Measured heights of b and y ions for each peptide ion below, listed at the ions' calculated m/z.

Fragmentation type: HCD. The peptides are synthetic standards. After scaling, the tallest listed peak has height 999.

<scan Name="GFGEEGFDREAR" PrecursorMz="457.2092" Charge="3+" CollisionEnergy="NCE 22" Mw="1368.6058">
<Mz>205.097 246.156 262.119 425.712 490.233 554.755 583.265</Mz>
<RelativeIntensity>80 20 10 40 80 50 999</RelativeIntensity>
<label>"b2" "y2" "b3" "y7^2+" "y8^2+" "y9^2+" "y10^2+"</label>
</scan>

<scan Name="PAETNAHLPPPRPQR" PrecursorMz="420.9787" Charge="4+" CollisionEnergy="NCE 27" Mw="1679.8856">
<Mz>169.097 175.119 283.168 361.167 366.549 375.722 400.230 417.709 424.248 428.242 461.925 480.791 504.939 528.618 549.320 584.267 584.839 641.860 692.384 721.326 847.490</Mz>
<RelativeIntensity>150 80 40 340 50 90 50 80 999 40 70 250 130 400 120 90 30 60 60 50 30</RelativeIntensity>
<label>"b2" "y1" "y7^3+" "b7^2+" "y9^3+" "y6^2+" "y3" "b8^2+" "y7^2+" "y11^3+" "y12^3+" "y8^2+" "y13^3+" "y14^3+" "y9^2+" "b6" "y10^2+" "y11^2+" "y12^2+" "b7" "y7"</label>
</scan>

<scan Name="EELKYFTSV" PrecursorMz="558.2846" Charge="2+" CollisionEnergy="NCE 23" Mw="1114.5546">
<Mz>118.086 205.118 259.092 306.166 372.177 429.242 453.234 456.229 499.745 500.271 616.298 663.335 744.393 810.403 857.477 911.451 986.519 998.483</Mz>
<RelativeIntensity>400 999 200 210 30 40 60 10 30 20 100 30 210 80 290 190 20 110</RelativeIntensity>
<label>"y1" "y2" "b2" "y3" "b3" "y7^2+" "y4" "b7^2+" "b8^2+" "b4" "y5" "b5" "y6" "b6" "y7" "b7" "y8" "b8"</label>
</scan>

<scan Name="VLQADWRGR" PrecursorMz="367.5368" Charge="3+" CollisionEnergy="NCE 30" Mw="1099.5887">
<Mz>175.119 213.160 232.140 287.664 345.178 380.696 444.725 501.267 574.321 689.348 760.385</Mz>
<RelativeIntensity>140 60 70 999 50 170 649 619 40 10 40</RelativeIntensity>
<label>"y1" "b2" "y2" "y4^2+" "y5^2+" "y6^2+" "y7^2+" "y8^2+" "y4" "y5" "y6"</label>
</scan>